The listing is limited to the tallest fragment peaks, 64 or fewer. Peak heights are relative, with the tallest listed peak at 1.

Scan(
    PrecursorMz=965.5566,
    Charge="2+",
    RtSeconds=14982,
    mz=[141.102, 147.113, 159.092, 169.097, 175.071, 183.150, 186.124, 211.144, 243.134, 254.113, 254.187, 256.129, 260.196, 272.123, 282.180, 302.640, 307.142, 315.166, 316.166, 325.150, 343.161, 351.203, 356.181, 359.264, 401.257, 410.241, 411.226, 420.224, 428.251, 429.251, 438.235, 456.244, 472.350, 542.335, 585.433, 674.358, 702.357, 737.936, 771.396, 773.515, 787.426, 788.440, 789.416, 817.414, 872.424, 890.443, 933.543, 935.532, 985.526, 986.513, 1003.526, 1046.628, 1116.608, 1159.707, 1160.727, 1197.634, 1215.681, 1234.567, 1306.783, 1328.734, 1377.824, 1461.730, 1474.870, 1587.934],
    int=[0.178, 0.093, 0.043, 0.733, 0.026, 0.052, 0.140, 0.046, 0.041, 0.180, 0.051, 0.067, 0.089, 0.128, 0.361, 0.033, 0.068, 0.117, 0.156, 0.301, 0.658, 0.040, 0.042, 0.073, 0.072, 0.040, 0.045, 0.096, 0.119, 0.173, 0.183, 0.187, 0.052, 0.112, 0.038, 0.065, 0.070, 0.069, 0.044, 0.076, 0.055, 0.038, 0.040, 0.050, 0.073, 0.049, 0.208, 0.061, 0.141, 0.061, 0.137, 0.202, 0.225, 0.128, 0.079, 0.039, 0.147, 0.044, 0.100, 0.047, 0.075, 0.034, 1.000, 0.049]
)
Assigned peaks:
m/z 141.102: int PA-CO
m/z 147.113: y1
m/z 169.097: int PA
m/z 175.071: b2
m/z 183.150: int LP-CO
m/z 211.144: int LP
m/z 254.113: b3-H2O
m/z 256.129: int SPA
m/z 260.196: y2
m/z 272.123: b3
m/z 282.180: int PAL
m/z 315.166: a4
m/z 316.166: int PAF
m/z 325.150: b4-H2O
m/z 343.161: b4
m/z 359.264: y3
m/z 428.251: a5
m/z 429.251: int LPAF
m/z 438.235: b5-H2O
m/z 456.244: b5
m/z 472.350: y4
m/z 542.335: int PAFLL
m/z 585.433: y5
m/z 737.936: y13++
m/z 771.396: b8
m/z 773.515: y7
m/z 933.543: y8
m/z 1046.628: y9
m/z 1159.707: y10
m/z 1306.783: y11
m/z 1377.824: y12
m/z 1474.870: y13
m/z 1587.934: y14
Candidate sequences:
1) SSPALPAFLLC(cam)STLLVIK - 0.99
Elemental formula: C90H152N20O24S
Calculated monoisotopic mass: 1929.1009 Da
Error: -1.2 ppm
Intensity explained: 74%
Backbone bonds with an ion: 15 of 17
Protein match: Prostaglandin E synthase (PTGES, O14684)
Residues: 9-26
Organism: Homo sapiens
Neutral mass: 1929.099 Da
Residues the ladder does not order: S12-T13

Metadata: The analysed material came from Homo sapiens. Sample conditions: strain: OVISE; material: cultured cells; genotype: ARID1A mutant with tet-inducible wild-type ARID1A; treatment: doxycycline (ARID1A induction); dose: 1 µg/ml; time: 96 h; medium: RPMI 1640 with 10% fetal calf serum. MS2 fragmentation method: HCD.